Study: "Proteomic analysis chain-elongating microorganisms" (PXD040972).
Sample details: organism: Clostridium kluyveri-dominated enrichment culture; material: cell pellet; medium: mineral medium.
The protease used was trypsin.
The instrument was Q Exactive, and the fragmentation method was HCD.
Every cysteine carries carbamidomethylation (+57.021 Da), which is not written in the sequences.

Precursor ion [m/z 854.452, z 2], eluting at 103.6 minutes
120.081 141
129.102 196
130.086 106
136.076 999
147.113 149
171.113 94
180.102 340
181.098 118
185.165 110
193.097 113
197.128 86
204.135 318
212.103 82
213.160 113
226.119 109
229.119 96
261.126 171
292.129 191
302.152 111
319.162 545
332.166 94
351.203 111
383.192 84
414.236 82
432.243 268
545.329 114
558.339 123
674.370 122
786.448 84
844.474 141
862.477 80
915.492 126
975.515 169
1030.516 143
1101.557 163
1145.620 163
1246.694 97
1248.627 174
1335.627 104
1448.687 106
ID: LGYQTGLMAVEIIN(deam)GK (secure, 99%)
Monoisotopic mass: 1706.8913 Da
Matched intensity: 57%
Bond coverage: 10 of 15
Observed mass: 1706.889 Da
Identified fragments:
129.102  y_1-H2O
130.086  y_1-NH3
136.076  Imm-Y
147.113  y_1
171.113  b_2
204.135  y_2
229.119  int(VE)
292.129  int(YQ)
302.152  int(GLM)
319.162  y_3
414.236  y_4-H2O
432.243  y_4
545.329  y_5
674.370  y_6
844.474  y_8
975.515  y_9
1145.620  y_11